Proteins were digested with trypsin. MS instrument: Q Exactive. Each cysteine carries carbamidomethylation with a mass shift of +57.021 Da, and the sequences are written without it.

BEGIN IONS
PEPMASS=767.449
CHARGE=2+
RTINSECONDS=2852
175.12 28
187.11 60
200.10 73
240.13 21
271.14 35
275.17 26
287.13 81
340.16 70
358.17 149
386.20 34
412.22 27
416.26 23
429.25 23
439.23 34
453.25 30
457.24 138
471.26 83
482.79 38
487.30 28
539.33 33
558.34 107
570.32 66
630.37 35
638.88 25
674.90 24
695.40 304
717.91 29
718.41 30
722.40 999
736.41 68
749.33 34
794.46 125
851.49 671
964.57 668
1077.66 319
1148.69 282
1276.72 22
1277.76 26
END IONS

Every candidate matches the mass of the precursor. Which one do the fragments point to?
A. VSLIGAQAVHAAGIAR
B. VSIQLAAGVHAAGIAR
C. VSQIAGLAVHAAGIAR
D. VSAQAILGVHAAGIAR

D, sequence VSAQAILGVHAAGIAR.

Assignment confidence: 99%
Peak annotations:
851.49	y9
964.57	y10
1077.66	y11
695.40	y7
1148.69	y12
358.17	internal SAQA
457.24	b5
794.46	y8
558.34	y6
287.13	internal SAQ
200.10	internal AQ
570.32	b6
187.11	b2
482.79	y10^2+
630.37	y13-NH3^2+
271.14	internal AQA
386.20	b4
439.23	b5-H2O
539.33	y11^2+
718.41	y15^2+ isotope
717.91	y15^2+
487.30	y5
175.12	y1
638.88	y13^2+
429.25	a5
416.26	y4
240.13	b3-H2O